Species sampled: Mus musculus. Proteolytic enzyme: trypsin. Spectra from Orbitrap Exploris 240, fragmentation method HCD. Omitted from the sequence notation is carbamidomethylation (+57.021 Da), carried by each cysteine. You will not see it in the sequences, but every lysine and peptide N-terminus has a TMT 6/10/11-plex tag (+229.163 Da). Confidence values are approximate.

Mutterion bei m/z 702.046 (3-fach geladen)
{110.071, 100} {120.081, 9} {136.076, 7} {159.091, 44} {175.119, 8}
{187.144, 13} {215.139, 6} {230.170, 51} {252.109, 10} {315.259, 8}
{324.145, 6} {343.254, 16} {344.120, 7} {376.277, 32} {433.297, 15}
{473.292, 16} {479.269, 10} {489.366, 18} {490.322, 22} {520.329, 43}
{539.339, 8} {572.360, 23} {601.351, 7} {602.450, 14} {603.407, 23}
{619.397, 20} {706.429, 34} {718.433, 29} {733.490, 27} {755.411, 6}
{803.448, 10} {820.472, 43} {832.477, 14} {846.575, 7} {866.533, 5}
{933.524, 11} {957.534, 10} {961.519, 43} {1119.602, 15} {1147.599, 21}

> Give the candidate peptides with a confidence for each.
IFIN(deam)NEWHNSVSGK (95%)

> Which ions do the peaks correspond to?
imm H: 110.07
imm F: 120.08
imm W: 159.09
tag ion: 230.17
int HN: 252.11
a1: 315.26
int WH: 324.15
b1: 343.25
y1: 376.28
y2: 433.30
y7(2+): 479.27
b2: 490.32
y3: 520.33
b3: 603.41
y4: 619.40
y5: 706.43
b4: 718.43
y6-NH3: 803.45
y6: 820.47
b5: 832.48
a6: 933.52
y7: 957.53
b6: 961.52
a7: 1119.60
b7: 1147.60

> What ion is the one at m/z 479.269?
m/z 479.269: y7(2+), the last 7 residues (HNSVSGK), charge 2+.

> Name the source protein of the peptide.
Aldehyde dehydrogenase 1A1 (Aldh1a1, P24549), residues 23 to 36.